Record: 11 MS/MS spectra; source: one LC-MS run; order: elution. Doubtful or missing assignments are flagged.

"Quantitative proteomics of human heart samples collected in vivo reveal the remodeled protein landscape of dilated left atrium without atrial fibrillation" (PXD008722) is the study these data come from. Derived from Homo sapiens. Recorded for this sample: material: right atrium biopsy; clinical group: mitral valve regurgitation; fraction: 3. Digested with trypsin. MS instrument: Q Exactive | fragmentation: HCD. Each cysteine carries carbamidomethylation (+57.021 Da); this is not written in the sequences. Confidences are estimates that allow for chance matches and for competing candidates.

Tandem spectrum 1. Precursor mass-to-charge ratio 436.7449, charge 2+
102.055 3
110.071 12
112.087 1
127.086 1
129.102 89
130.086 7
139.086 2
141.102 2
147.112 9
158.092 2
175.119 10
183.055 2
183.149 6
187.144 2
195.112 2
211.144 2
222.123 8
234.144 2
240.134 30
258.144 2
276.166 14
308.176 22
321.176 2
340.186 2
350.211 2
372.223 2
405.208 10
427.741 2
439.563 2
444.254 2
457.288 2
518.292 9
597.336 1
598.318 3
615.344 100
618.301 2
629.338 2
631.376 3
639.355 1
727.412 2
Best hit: EKPIETR (probable, 90%)
Marked peaks: [(175.12, "y1"), (276.17, "y2"), (405.21, "y3"), (518.29, "y4"), (615.34, "y5"), (308.18, "y5²⁺"), (372.22, "y6²⁺"), (258.14, "b2"), (158.09, "y1-NH3"), (598.32, "y5-NH3"), (240.13, "b2-H2O"), (102.06, "a1"), (427.74, "p-H2O²⁺"), (183.15, "int. PI-CO"), (211.14, "int. PI"), (340.19, "int. PIE"), (112.09, "R-NH3 immonium")]

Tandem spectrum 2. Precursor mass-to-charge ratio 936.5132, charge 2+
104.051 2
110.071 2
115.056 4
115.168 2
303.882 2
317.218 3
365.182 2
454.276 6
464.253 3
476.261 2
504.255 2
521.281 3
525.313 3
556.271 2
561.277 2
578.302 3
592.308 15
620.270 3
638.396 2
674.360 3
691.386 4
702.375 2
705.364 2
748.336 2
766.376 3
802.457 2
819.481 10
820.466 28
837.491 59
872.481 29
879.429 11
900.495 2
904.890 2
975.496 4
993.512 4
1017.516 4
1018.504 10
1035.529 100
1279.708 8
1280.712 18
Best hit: unassigned

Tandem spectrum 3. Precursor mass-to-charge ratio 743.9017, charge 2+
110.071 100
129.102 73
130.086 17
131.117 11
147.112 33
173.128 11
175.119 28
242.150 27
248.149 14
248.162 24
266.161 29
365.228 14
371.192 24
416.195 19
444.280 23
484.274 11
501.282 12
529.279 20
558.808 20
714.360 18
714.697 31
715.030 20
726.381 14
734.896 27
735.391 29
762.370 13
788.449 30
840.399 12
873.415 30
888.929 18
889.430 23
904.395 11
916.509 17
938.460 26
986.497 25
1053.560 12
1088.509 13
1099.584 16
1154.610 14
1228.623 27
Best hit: LQELLESNRQTR (probable, 85%); or another sequence or form (outside chance, 15%)
Marked peaks: [(175.12, "y1"), (558.81, "y9²⁺"), (242.15, "b2"), (371.19, "b3"), (484.27, "b4"), (873.42, "y7-NH3"), (986.50, "y8-NH3"), (1099.58, "y9-NH3"), (1228.62, "y10-NH3"), (734.90, "p-H2O²⁺"), (735.39, "p-NH3²⁺")]

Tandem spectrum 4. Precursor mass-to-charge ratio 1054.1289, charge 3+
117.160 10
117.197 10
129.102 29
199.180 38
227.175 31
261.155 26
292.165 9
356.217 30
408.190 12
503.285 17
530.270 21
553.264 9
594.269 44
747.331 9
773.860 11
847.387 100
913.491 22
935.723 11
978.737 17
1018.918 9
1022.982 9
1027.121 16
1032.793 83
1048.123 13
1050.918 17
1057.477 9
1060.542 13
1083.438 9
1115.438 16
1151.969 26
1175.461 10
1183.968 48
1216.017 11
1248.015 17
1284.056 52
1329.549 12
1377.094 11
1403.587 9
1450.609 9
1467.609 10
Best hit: LIEFYKHESCGQCTPCREGVDWM(ox)NK (probable, 90%)
Marked peaks: [(261.16, "y2"), (408.19, "y3"), (594.27, "y4"), (1050.92, "y17²⁺"), (1115.44, "y18²⁺"), (1183.97, "y19²⁺"), (1248.02, "y20²⁺"), (1329.55, "y21²⁺"), (935.72, "y22³⁺"), (1467.61, "y23²⁺"), (978.74, "y23³⁺"), (227.18, "b2"), (356.22, "b3"), (503.29, "b4"), (1060.54, "b8"), (1284.06, "b21²⁺"), (1377.09, "b22²⁺"), (1450.61, "b23²⁺"), (129.10, "y1-H2O"), (530.27, "y4-CH4SO"), (1018.92, "y17-CH4SO²⁺"), (1083.44, "y18-CH4SO²⁺"), (1151.97, "y19-CH4SO²⁺"), (1175.46, "y19-NH3²⁺"), (1216.02, "y20-CH4SO²⁺"), (913.49, "b7-H2O"), (199.18, "a2"), (1032.79, "p-CH4SO³⁺"), (1048.12, "p-H2O³⁺"), (292.17, "int. YK"), (553.26, "int. IEFY")]

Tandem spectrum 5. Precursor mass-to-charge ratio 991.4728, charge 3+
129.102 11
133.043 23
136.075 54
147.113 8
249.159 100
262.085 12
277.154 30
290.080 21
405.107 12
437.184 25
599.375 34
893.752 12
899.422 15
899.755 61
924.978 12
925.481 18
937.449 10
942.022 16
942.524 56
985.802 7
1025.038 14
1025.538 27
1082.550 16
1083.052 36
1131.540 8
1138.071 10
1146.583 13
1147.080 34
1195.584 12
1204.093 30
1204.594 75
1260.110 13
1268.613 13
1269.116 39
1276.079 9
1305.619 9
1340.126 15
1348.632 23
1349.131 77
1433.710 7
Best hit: unassigned

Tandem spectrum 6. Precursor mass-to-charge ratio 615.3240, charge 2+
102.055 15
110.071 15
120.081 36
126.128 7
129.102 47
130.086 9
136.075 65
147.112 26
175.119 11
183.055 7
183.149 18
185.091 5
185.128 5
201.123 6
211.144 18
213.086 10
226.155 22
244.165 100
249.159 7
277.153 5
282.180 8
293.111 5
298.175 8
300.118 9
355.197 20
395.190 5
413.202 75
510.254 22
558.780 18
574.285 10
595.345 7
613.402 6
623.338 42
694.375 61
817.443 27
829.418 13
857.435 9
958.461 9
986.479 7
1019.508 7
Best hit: LPSDPQESTKK (favoured, 80%); or another sequence or form (outside chance, 20%)
Marked peaks: [(147.11, "y1"), (817.44, "y7"), (558.78, "y10²⁺"), (211.14, "b2"), (298.18, "b3"), (413.20, "b4"), (510.25, "b5"), (129.10, "y1-H2O"), (130.09, "y1-NH3"), (395.19, "b4-H2O"), (183.15, "a2"), (300.12, "int. PSD"), (102.06, "E immonium")]

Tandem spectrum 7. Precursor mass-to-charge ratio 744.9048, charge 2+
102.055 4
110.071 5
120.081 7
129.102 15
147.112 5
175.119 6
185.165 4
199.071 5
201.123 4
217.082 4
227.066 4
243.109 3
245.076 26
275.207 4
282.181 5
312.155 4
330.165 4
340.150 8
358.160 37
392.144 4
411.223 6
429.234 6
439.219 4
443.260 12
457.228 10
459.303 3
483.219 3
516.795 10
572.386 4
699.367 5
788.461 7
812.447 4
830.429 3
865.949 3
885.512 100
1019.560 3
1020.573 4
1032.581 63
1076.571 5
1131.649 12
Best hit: unknown

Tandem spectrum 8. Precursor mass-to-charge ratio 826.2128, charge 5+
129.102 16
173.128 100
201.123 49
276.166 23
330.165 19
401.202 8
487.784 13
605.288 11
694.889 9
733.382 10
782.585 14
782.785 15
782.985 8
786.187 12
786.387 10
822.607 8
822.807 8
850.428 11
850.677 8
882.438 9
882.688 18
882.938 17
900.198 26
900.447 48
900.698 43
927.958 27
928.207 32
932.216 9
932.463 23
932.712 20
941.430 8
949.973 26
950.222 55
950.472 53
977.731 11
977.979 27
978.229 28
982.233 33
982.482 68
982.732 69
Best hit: no confident match

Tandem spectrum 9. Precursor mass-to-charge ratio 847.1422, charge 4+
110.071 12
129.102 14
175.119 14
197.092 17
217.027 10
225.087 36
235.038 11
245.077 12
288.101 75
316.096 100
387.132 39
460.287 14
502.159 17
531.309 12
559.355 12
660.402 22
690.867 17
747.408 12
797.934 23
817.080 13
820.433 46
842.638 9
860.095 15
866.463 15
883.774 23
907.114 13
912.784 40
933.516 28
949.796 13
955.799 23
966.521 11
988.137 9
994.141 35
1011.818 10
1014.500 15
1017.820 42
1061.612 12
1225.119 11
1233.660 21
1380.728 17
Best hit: not identified

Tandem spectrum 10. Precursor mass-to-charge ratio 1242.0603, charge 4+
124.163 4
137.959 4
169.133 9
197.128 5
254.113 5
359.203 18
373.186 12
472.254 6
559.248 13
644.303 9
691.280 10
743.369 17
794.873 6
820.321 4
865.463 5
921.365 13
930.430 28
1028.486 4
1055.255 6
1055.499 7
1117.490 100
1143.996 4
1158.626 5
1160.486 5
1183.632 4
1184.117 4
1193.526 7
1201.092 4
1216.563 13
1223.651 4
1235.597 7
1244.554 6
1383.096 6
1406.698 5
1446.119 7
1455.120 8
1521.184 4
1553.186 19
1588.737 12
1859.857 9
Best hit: no confident match

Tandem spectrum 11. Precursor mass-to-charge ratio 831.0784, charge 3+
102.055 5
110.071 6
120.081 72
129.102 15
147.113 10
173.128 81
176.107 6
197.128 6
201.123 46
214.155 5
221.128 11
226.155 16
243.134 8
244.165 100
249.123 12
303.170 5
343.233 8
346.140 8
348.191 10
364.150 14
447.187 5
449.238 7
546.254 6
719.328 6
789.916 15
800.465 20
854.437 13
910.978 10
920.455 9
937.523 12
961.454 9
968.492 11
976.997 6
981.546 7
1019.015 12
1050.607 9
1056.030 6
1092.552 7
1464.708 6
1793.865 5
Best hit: not identified